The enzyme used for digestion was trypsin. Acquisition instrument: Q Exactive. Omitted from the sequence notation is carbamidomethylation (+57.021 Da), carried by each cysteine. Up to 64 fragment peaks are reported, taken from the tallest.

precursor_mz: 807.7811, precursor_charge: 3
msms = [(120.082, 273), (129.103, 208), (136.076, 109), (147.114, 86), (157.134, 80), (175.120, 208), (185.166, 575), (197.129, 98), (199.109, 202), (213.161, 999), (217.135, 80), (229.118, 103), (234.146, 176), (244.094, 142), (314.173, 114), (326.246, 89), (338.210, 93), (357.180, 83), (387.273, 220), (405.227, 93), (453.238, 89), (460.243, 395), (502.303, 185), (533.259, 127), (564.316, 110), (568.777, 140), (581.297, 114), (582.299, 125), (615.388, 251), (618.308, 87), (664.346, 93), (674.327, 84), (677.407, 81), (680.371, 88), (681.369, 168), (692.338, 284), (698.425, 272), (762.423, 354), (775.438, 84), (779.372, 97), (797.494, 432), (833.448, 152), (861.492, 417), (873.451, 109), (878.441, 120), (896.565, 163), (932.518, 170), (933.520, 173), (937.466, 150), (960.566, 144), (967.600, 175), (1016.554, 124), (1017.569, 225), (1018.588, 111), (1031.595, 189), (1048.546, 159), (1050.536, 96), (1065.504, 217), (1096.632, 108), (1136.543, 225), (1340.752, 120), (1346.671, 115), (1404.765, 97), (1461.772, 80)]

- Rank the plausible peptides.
  VLIPVAHGTEPFEAVVM(ox)IDVLR [very high, 99%]

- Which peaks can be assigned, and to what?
  immonium F = 120.082; y1 = 175.120; a2 = 185.166; PV internal = 197.129; b2 = 213.161; ID internal = 229.118; b3 = 326.246; y3 = 387.273; PVAH internal = 405.227; y4 = 502.303; y5 = 615.388; y6-64 = 698.425; y6 = 762.423; y7-64 = 797.494; y7 = 861.492; y8-64 = 896.565; y8 = 960.566; y9-64 = 967.600; y19-64^2+ = 1016.554; b10 = 1017.569; y9 = 1031.595; y19^2+ = 1048.546; b11-18 = 1096.632; y12 = 1404.765; b14 = 1461.772